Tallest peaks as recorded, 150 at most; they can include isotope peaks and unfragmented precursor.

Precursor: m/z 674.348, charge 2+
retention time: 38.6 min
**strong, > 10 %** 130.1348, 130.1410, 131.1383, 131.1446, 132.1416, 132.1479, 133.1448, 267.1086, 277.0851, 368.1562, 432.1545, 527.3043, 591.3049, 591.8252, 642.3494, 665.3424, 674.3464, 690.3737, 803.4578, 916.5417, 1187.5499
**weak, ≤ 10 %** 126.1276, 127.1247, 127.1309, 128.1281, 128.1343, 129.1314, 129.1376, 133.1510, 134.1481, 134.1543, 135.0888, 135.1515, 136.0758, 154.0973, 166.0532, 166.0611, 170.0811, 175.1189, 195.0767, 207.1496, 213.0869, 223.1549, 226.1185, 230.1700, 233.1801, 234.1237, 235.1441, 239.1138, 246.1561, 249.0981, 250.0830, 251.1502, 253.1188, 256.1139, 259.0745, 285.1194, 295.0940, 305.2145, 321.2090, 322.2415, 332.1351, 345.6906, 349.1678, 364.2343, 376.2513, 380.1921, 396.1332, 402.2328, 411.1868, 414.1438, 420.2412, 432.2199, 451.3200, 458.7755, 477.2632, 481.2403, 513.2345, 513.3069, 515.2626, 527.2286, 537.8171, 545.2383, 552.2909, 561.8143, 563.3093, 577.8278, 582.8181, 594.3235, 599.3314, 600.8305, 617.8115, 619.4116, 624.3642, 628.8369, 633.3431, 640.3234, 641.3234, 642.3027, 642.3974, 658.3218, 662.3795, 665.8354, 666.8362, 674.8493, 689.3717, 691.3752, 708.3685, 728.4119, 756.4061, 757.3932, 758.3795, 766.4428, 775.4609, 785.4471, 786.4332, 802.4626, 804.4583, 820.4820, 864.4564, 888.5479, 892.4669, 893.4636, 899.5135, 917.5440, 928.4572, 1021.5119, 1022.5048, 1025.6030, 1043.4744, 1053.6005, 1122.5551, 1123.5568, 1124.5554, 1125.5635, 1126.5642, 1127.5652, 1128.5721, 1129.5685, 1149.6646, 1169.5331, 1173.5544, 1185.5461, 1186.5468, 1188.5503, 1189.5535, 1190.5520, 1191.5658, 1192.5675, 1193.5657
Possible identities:
- (tmtpro)-DGNVLLHEM(ox) (prob. 99%)
Elemental formula: C51[13C]7H95N13[15N]2O19S
Matched intensity: 82%
Bonds covered: 8 of 8
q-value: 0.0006
Precursor neutral mass: 1346.681 Da
Termini: one end was not made by the enzyme
Stretches of unproven order: none
Labelled peaks: [(126.1276, "reporter"), (127.1247, "reporter"), (127.1309, "reporter"), (128.1281, "reporter"), (128.1343, "reporter"), (129.1314, "reporter"), (129.1376, "reporter"), (130.1348, "reporter"), (130.1410, "reporter"), (131.1383, "reporter"), (131.1446, "reporter"), (132.1416, "reporter"), (132.1479, "reporter"), (133.1448, "reporter"), (133.1510, "reporter"), (134.1481, "reporter"), (134.1543, "reporter"), (135.1515, "reporter"), (166.0532, "y1"), (223.1549, "int(LH-CO)"), (239.1138, "int(HE-CO)"), (249.0981, "int(HE-H2O)"), (251.1502, "int(LH)"), (267.1086, "int(HE)"), (277.0851, "y2-H2O"), (295.0940, "y2"), (305.2145, "whole tag"), (364.2343, "int(LLH)"), (368.1562, "y3-CH4SO"), (380.1921, "int(LHE)"), (414.1438, "y3-H2O"), (420.2412, "b1"), (432.1545, "y3"), (477.2632, "b2"), (481.2403, "y4-CH4SO"), (527.2286, "y4-H2O"), (527.3043, "b7^2+"), (545.2383, "y4"), (563.3093, "a3"), (582.8181, "b8-H2O^2+"), (591.3049, "b3"), (591.8252, "b8^2+"), (594.3235, "y5-CH4SO"), (642.3494, "p-CH4SO^2+"), (658.3218, "y5"), (662.3795, "a4"), (665.3424, "p-H2O^2+"), (665.8354, "p-NH3^2+"), (674.3464, "p^2+"), (674.8493, "p^2+ isotope"), (690.3737, "b4"), (691.3752, "b4 isotope"), (757.3932, "y6"), (775.4609, "a5"), (785.4471, "b5-H2O"), (786.4332, "b5-NH3"), (803.4578, "b5"), (804.4583, "b5 isotope"), (864.4564, "y8-CH4SO"), (888.5479, "a6"), (899.5135, "b6-NH3"), (916.5417, "b6"), (917.5440, "b6 isotope"), (928.4572, "y8"), (1025.6030, "a7"), (1053.6005, "b7")]

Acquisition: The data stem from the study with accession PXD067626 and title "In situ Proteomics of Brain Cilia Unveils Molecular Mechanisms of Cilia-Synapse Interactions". Sample organism: Mus musculus. Sample details: extract: streptavidin-enriched biotinylated proteins; fraction: fraction 2. Digest: trypsin. Fragmented by HCD.